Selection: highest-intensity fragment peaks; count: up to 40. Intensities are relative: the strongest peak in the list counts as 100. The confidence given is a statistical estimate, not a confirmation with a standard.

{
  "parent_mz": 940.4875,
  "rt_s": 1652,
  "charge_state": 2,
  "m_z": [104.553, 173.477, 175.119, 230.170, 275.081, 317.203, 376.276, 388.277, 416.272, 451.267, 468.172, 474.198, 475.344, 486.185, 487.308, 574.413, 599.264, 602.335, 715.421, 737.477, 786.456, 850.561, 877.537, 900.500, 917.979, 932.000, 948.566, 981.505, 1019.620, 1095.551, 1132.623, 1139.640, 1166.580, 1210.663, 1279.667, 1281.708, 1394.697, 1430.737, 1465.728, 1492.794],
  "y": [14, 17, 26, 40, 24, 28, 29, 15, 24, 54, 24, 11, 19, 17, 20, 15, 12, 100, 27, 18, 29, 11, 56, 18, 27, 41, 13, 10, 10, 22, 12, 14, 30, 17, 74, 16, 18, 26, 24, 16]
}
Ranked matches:
* NC(cam)IPNFDAAPYLQK(tmt) | confident, 99%
Precursor mass error: +5.5 ppm
Cleavages seen: 7 of 13
Protein match: Uncharacterized protein (CHLRE_12g554100v5, A0A2K3D5Y3)
Species: Chlamydomonas reinhardtii
Observed mass: 1878.960 Da
Annotated peaks: y_1 at 376.276, y_5 at 877.537, y_6 at 948.566, y_7 at 1019.620, y_9 at 1281.708, y_11 at 1492.794, b_2 at 275.081, b_5 at 599.264, y_2-NH3 at 487.308, tag ion at 230.170

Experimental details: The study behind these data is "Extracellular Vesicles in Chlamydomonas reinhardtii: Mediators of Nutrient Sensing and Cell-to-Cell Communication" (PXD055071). The sample originates from Chlamydomonas reinhardtii. The proteins underwent trypsin digestion. Mass spectrometer Orbitrap Fusion, fragmentation HCD.